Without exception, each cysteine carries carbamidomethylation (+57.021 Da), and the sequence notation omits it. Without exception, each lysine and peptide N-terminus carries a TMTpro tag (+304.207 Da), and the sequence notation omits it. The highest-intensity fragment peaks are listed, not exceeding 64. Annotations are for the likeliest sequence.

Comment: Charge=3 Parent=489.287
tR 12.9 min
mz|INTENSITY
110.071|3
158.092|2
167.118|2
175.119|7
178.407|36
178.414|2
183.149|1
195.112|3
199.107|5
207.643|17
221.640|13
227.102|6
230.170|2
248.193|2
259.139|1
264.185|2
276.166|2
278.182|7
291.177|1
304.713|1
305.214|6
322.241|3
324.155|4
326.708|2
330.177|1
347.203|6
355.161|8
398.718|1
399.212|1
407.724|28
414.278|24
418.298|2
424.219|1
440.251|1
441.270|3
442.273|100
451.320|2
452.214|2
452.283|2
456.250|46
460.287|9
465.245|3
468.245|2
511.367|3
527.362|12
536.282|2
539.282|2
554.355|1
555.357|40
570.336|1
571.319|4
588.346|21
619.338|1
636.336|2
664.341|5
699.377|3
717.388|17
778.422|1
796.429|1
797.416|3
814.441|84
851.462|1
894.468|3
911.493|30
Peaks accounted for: 175.119 (y1), 276.166 (y2), 347.203 (y3), 460.287 (y4), 588.346 (y5), 717.388 (y6), 814.441 (y7), 407.724 (y7^2), 911.493 (y8), 456.250 (y8^2), 442.273 (b1), 221.640 (b1^2), 555.357 (b2), 278.182 (b2^2), 326.708 (b3^2), 158.092 (y1-NH3), 259.139 (y2-NH3), 330.177 (y3-NH3), 570.336 (y5-H2O), 571.319 (y5-NH3), 699.377 (y6-H2O), 796.429 (y7-H2O), 797.416 (y7-NH3), 398.718 (y7-H2O^2), 399.212 (y7-NH3^2), 894.468 (y8-NH3), 414.278 (a1), 527.362 (a2), 167.118 (int. PP-CO), 195.112 (int. PP), 199.107 (int. PE-CO), 227.102 (int. PE), 324.155 (int. PPE), 355.161 (int. PEQ), 452.214 (int. PPEQ), 468.245 (int. PEQL), 539.282 (int. PEQLA), 636.336 (int. PPEQLA), 110.071 (imm H), 305.214 (whole tag)
Rank 1: HLPPEQLATR (99%)
Elemental formula: C59[13C]7H109N17[15N]2O18
Explained intensity: 84%
Bonds covered: 9 of 9
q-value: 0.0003
Source protein: Succinate dehydrogenase [ubiquinone] flavoprotein subunit, mitochondrial (SDHA, P31040)
Position in protein: 370-379
Species: Homo sapiens
Observed mass: 1464.839 Da
Specificity: one end was not made by the enzyme
Order not shown by the fragments: none

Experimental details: Sampled organism(s): Homo sapiens. Experimental condition: strain: HCT116; material: cell lysate; extract: soluble fraction after 48-58 °C heat gradient; multiplexed treatments: water control, O-acetyl-ADP-ribose, ADP-ribose, nicotinamide, NAD, AMP (1 mM each). Digestion of the proteins employed trypsin. The spectra come from Orbitrap Fusion Lumos, and fragmentation was by HCD.